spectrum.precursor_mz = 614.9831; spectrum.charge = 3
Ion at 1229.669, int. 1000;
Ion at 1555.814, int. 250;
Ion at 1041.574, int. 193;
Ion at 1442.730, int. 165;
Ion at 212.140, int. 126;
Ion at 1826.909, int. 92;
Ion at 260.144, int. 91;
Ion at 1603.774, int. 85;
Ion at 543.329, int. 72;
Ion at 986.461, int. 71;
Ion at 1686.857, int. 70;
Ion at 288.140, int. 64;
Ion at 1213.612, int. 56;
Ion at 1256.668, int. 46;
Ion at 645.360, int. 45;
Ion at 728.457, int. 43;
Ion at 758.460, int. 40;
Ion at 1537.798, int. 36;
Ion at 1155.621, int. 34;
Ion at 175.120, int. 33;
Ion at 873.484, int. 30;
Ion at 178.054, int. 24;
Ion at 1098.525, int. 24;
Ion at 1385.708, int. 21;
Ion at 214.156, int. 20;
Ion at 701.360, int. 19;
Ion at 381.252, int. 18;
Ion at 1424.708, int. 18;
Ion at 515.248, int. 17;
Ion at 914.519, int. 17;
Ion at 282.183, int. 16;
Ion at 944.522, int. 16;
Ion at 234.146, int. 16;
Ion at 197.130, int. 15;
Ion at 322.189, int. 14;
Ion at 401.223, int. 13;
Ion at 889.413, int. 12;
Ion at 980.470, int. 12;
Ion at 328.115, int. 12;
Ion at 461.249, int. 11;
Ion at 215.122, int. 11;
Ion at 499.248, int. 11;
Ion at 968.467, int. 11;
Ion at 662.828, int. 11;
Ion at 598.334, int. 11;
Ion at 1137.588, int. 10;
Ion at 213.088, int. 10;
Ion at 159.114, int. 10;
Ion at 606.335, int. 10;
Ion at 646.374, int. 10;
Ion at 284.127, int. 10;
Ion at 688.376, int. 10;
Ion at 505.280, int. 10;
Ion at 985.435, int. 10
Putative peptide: [Carbamidomethyl]-VMLGETNPADSKPGTIR (70%); or VM[Carbamidomethyl]LGETNPADSKPGTIR (10%); or other (20%)
The fragments leave the site open.
Neutral mass: 1841.927 Da
Peak identities for the leading candidate:
175.120  y1+
543.329  y5+
758.460  y7+
873.484  y8+
944.522  y9+
1041.574  y10+
1155.621  y11+
1256.668  y12+
1385.708  y13+
1442.730  y14+
1555.814  y15+
1686.857  y16+
288.140  b2+
401.223  b3+
1424.708  y14-H2O+
1537.798  y15-H2O+
260.144  a2+
284.127  int. PAD

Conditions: Organism: Homo sapiens. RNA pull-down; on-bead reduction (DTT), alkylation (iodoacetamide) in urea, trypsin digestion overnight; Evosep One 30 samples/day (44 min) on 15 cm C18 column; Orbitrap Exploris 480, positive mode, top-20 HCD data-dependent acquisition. The peptides result from digestion with trypsin. The data come from Orbitrap Exploris 480. The peak lists were processed by MaxQuant, which moves fragments of known charge to their 1+ m/z.